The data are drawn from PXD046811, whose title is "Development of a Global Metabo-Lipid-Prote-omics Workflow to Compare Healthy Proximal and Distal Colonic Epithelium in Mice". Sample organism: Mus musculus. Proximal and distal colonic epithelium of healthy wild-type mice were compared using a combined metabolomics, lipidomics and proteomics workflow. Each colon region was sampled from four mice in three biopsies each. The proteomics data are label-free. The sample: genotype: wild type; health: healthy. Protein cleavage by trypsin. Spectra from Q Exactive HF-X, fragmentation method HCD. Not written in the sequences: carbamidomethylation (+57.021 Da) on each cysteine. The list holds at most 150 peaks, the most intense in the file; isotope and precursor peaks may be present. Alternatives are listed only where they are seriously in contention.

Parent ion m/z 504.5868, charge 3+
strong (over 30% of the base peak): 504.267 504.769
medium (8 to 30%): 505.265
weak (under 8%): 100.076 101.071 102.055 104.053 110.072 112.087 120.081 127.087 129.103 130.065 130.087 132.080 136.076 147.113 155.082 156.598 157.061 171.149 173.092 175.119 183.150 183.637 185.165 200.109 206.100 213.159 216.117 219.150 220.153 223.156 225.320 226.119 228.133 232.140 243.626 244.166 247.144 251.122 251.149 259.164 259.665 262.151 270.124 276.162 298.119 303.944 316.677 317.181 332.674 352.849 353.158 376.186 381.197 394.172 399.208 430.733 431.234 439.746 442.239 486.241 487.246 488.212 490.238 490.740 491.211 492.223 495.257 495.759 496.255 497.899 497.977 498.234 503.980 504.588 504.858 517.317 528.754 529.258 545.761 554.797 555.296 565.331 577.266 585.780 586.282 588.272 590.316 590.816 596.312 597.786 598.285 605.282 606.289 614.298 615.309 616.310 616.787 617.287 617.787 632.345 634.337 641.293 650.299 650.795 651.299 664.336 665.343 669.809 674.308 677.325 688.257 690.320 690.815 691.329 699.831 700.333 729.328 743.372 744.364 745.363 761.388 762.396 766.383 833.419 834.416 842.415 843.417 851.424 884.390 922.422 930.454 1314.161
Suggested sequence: LVENPERPEESGR, almost certain, 99%
Modified residues: none | Molecular formula: C62H102N20O24 | Matched intensity: 10% | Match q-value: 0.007 | Source protein: AN1-type zinc finger protein 3 (Zfand3, Q497H0) | Species: Mus musculus | Observed mass: 1510.739 Da | Order not shown by the fragments: P5-R7, P8-S11
Peak annotations: 102.055 imm E, 112.087 imm R-NH3, 175.119 y1, 185.165 a2, 213.159 b2, 232.140 y2, 504.588 parent+++, 528.754 y9++, 529.258 y9++ isotope, 585.780 y10++, 586.282 y10++ isotope, 641.293 y11-H2O++, 650.299 y11++, 650.795 y11++ isotope, 651.299 y11++ 2nd isotope, 664.336 b6-H2O, 674.308 y6, 699.831 y12++, 700.333 y12++ isotope